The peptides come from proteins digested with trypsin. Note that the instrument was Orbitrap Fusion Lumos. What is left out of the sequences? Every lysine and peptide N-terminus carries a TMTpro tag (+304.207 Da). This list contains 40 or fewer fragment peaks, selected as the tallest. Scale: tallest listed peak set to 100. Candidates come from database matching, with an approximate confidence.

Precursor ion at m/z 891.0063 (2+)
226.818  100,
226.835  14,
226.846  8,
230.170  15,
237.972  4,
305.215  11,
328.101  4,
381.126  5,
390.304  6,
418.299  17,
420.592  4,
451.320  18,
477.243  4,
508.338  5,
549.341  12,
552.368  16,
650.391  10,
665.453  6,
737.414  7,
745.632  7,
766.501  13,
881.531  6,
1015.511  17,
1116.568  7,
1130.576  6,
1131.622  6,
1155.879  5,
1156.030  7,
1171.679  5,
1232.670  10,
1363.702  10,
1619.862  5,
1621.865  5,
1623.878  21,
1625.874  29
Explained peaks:
* 451.320 = y1
* 552.368 = y2
* 665.453 = y3
* 766.501 = y4
* 881.531 = y5
* 1131.622 = y7
* 1232.670 = y8
* 1363.702 = y9
* 418.299 = b1
* 549.341 = b2
* 650.391 = b3
* 737.414 = b4
* 1015.511 = b6
* 1116.568 = b7
* 390.304 = a1
* 305.215 = cleaved tag
Top hit: LMTSYDTLTK
Confidence: firm
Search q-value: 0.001
Neutral mass: 1779.998 Da
Stretches of unproven order: none